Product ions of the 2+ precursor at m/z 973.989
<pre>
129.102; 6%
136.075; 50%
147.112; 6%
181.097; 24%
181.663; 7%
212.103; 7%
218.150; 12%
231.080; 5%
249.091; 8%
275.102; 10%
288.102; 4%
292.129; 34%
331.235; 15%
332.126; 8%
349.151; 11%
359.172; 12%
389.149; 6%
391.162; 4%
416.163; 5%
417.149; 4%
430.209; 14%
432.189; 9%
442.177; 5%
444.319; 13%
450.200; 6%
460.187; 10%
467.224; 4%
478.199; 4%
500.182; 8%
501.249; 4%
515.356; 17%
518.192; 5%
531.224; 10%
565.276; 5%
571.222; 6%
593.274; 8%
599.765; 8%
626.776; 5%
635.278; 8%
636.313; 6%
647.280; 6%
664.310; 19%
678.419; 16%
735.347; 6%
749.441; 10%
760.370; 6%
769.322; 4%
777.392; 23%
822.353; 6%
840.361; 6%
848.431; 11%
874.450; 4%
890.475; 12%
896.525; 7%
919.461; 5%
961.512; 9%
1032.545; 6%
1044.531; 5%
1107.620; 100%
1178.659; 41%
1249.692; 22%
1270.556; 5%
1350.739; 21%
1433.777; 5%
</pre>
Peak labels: 147.112 (y1+ +K), 218.150 (y2+ +A), 331.235 (y3+ +L), 444.319 (y4+ +L), 515.356 (y5+ +A), 678.419 (y6+ +Y), 896.525 (y8+ +FA), 1107.620 (y10+ +PN), 1178.659 (y11+ +A), 1249.692 (y12+ +A), 1350.739 (y13+ +T), 292.129 (b2+ +YQ), 349.151 (b3+ +G), 450.200 (b4+ +T), 769.322 (b7+ +M(ox)TA), 840.361 (b8+ +A), 129.102 (y1-H2O+), 1433.777 (y14-CH4SO+), 275.102 (b2-NH3+), 332.126 (b3-NH3+), 432.189 (b4-H2O+), 822.353 (b8-H2O+), 212.103 (internal PN), 231.080 (internal TM(ox)-H2O), 249.091 (internal TM(ox)), 359.172 (internal PNF), 391.162 (internal M(ox)TAA), 430.209 (internal APNF), 593.274 (internal PNFAY), 664.310 (internal PNFAYA), 136.075 (imm Y)
Proposed peptide: YQGTM(ox)TAAPNFAYALLAK (99%)
PTMs: oxidation on M5 | Calculated monoisotopic mass: 1945.9608 Da | Explained intensity: 67% | Backbone bonds with an ion: 14 of 17 | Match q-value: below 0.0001 | Taxon: Mycobacterium tuberculosis

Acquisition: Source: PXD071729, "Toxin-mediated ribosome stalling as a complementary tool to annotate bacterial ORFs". Biological source: Mycobacterium tuberculosis H37Rv. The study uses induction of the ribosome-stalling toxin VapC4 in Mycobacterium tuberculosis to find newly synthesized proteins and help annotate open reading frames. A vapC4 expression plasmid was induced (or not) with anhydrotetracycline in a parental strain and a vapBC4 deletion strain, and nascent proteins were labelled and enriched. Digestion: trypsin. Acquisition was done on Orbitrap Eclipse.